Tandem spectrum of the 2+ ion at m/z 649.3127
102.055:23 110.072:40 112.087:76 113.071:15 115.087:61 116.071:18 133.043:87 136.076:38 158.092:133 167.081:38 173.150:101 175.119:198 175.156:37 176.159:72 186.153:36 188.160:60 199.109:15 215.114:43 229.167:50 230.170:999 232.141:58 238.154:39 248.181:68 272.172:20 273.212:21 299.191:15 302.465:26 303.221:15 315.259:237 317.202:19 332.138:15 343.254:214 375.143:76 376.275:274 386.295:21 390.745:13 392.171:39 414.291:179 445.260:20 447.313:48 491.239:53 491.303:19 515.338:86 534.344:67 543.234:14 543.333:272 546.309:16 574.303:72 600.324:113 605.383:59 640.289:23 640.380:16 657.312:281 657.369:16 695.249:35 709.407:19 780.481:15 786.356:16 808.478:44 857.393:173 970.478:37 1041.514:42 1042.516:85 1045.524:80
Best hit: [TMT6plex]-IAEPS[Phospho]VC[Carbamidomethyl]GR - 99%
Modifications: a TMT 6/10/11-plex tag on the N-terminus, phosphorylation on S5 and carbamidomethylation on C7 | Calculated mass: 1296.6100 Da | Share of listed intensity explained: 66% | Protein: DNA replication licensing factor MCM4 (MCM4, P33991) | Residues: 322-330
Interpreted peaks:
102.055  imm E
112.087  imm R-NH3
133.043  imm C(cam)
158.092  y1-NH3
175.119  y1
215.114  y2-NH3
230.170  cleaved tag
232.141  y2
315.259  a1
343.254  b1
375.143  y3-NH3
386.295  a2
392.171  y3
414.291  b2
491.239  y4
515.338  a3
543.333  b3
600.324  p-H3PO4^2
640.380  b4
657.312  y6-H3PO4
709.407  b5-H3PO4
786.356  y7-H3PO4
808.478  b6-H3PO4
857.393  y8-H3PO4

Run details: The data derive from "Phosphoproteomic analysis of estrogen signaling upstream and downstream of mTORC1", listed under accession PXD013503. Biological source: Homo sapiens. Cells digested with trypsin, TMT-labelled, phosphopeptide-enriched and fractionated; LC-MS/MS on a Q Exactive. Conditions of this sample: strain: MCF-7; material: cells; mixed conditions: estrogen; estrogen plus rapamycin. Measured on Q Exactive.